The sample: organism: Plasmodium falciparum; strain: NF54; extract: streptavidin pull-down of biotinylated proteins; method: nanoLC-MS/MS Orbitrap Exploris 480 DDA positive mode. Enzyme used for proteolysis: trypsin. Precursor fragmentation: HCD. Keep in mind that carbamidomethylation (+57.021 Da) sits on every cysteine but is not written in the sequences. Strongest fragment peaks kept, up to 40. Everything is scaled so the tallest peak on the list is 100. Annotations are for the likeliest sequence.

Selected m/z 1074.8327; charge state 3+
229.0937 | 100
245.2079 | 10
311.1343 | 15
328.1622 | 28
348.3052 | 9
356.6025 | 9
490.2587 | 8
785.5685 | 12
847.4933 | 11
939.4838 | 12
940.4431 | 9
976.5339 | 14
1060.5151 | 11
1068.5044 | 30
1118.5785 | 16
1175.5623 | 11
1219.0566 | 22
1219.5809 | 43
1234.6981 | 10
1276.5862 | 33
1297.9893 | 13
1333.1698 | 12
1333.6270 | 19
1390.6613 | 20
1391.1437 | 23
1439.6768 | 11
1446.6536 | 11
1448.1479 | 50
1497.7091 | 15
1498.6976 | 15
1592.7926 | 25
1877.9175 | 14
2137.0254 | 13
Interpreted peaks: 490.2587 y4; 847.4933 y7; 976.5339 y8; 1592.7926 y14; 1877.9175 y17; 939.4838 y17^2+; 1068.5044 y19^2+; 1175.5623 y21^2+; 1219.0566 y22^2+; 1276.5862 y23^2+; 1390.6613 y25^2+; 1448.1479 y26^2+; 1497.7091 y27^2+; 229.0937 b2; 328.1622 b3; 311.1343 b3-NH3
Putative peptide: NNVDDLDSDVEEADVTEESAVETKKDEVK (90%)
Modified residues: none
Calculated mass: 3221.4583 Da
Matched intensity: 62%
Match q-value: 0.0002
Neutral mass: 3221.476 Da
Stretches of unproven order: D5-L6, D9-V10, A13-V15, T16-V21, T23-K25, D26-K29